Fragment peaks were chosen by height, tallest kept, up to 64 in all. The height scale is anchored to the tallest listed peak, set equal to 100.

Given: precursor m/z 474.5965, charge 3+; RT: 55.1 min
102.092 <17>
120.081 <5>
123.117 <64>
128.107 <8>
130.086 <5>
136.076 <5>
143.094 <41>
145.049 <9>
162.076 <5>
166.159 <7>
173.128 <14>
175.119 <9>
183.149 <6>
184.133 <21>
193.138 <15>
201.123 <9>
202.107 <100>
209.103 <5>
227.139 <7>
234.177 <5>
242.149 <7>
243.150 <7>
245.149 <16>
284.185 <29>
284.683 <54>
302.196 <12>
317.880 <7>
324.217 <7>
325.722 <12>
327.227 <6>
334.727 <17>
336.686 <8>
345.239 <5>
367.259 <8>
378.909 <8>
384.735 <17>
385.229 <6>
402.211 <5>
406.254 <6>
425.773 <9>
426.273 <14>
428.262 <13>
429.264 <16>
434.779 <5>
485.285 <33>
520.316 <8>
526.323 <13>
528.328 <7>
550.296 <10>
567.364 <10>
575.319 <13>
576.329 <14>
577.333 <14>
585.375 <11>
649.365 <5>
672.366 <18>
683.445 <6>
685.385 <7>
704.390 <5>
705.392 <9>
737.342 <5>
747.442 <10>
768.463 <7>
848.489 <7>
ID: HALLDVTPSAIER
Reliability: strong
Lower-ranked matches: none found
Modifications: none | Chemical formula: C62H104N18O20 | Precursor mass error: +0.2 ppm | Intensity explained: 8% | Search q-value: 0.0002 | Protein match: Tight junction protein ZO-3 (Tjp3, Q9QXY1) | Location: 666-678 | Species: Mus musculus | Neutral mass: 1420.768 Da
Fragment annotation: 672.366 = y6; 575.319 = y5; 550.296 = b5; 175.119 = y1; 336.686 = y6²⁺; 649.365 = b6; 209.103 = b2

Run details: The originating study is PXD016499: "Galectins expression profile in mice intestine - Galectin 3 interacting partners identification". The material is from Mus musculus. Cleaved with trypsin. Ions fragmented via HCD.